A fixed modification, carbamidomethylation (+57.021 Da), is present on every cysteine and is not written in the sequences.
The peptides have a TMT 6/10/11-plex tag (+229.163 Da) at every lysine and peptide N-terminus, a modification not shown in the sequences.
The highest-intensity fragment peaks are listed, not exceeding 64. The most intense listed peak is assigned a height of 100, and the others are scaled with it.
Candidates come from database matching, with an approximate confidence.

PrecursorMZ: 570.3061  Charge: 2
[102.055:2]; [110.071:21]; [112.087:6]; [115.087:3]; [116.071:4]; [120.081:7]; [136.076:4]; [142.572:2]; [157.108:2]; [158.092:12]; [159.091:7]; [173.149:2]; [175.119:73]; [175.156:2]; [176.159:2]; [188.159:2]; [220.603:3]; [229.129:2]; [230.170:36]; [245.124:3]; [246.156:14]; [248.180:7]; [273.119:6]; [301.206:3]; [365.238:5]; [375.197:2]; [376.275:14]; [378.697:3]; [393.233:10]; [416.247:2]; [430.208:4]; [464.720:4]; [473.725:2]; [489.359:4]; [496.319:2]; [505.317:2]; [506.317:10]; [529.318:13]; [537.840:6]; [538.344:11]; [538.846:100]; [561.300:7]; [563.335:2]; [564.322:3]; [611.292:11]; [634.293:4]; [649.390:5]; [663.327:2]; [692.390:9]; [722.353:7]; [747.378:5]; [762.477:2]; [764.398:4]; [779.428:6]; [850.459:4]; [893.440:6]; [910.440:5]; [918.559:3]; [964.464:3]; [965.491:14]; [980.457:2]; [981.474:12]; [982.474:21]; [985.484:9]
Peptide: YLWSADR (firm)
Theoretical neutral mass: 1138.5974 Da
Intensity explained: 39%
Bond coverage: 6 of 6
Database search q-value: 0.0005
Identified fragments:
m/z 175.119: y1
m/z 230.170: cleaved tag
m/z 965.491: b6
m/z 158.092: y1-NH3
m/z 393.233: b1
m/z 506.317: b2
m/z 692.390: b3
m/z 159.091: W immonium
m/z 561.300: prec-H2O++
m/z 779.428: b4
m/z 273.119: y2-NH3
m/z 112.087: R-NH3 immonium
m/z 747.378: y6
m/z 365.238: a1
m/z 136.076: Y immonium
m/z 430.208: y4-H2O
m/z 850.459: b5
m/z 634.293: y5
m/z 157.108: y1-H2O

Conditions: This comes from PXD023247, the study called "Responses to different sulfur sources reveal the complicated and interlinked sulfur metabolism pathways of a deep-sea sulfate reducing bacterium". Sample: Oceanidesulfovibrio marinus. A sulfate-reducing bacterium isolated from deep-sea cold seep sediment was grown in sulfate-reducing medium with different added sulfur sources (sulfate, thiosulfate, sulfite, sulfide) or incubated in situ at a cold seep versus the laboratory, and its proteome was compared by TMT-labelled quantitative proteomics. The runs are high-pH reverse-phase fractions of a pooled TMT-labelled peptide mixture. Conditions of this sample: run type: fraction series; strain: CS1; material: cells. Enzymatic digestion was performed using trypsin. MS/MS on Q Exactive Plus, fragmentation by HCD.